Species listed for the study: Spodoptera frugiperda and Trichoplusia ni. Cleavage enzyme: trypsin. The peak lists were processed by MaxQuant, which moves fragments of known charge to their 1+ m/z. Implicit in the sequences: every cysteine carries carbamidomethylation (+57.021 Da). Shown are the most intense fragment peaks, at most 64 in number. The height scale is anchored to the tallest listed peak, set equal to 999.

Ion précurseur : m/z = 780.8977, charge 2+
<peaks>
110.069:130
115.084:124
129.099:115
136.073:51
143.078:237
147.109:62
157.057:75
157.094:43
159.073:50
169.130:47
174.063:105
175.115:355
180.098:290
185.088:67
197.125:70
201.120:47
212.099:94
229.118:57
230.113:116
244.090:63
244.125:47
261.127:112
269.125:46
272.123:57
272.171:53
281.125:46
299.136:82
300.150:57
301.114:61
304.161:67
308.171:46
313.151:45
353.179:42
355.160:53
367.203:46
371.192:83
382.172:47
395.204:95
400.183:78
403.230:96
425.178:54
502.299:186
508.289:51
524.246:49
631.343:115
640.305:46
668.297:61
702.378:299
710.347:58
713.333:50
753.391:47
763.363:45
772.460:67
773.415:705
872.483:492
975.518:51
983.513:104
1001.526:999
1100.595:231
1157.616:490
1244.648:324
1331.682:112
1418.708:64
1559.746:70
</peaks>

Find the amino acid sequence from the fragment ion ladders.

A neutral mass of 1559.781 Da follows from the precursor at m/z 780.8977 with charge 2+.

The y-ion series, read from the C-terminus, with a start of 19.018 (water plus a proton):
y2 304.161: +285.143 = possibly E + R, or V + W (order not shown)
y3 403.230: +99.069 = V
y4 502.299: +99.069 = V
y5 631.343: +129.044 = E
y6 702.378: +71.035 = A
y7 773.415: +71.037 = A
y8 872.483: +99.068 = V
y9 1001.526: +129.043 = E
y10 1100.595: +99.069 = V
y11 1157.616: +57.021 = G
y12 1244.648: +87.032 = S
y13 1331.682: +87.034 = S
y14 1418.708: +87.026 = S
Gap between the last y ion and the whole peptide (MH+): 142.08 = perhaps A + A

Partial sequence: [142.08 Da]SSSGVEVAAEVV[285.143 Da].

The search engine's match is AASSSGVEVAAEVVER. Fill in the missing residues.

The gap of 142.08 is AA, calculated 142.074.
The gap of 285.143 is ER, calculated 285.144.
Whole peptide: calculated 1559.779 Da, measured 1559.781.

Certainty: 99%
Ions assigned: 304.16: y2 | 403.23: y3 | 502.30: y4 | 631.34: y5 | 702.38: y6 | 773.42: y7 | 872.48: y8 | 1001.53: y9 | 1100.60: y10 | 1157.62: y11 | 1244.65: y12 | 1331.68: y13 | 1418.71: y14 | 230.11: b3 | 983.51: y9-H2O | 299.14: b4-H2O | 229.12: int VE | 272.12: int AAE | 371.19: int EVAA